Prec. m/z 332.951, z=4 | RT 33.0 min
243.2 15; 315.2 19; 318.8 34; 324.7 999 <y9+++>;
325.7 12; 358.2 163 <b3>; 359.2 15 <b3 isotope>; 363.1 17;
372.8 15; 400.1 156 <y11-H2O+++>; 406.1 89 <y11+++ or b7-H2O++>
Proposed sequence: IEDVKDKIAIGK
Confidence: 90%
Elemental formula: C59H105N15O19; Bonds covered: 1 of 11; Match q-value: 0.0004; Measured neutral mass: 1327.775 Da; Residues whose order the peaks leave open: I1-D3, V4-K12

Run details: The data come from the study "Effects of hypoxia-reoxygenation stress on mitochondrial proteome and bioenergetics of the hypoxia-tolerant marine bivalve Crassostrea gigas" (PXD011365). The specimen is from Magallana gigas. The digest was prepared with trypsin. Fragmentation | CID. Fragment masses are of low resolution, good to about 0.5 m/z.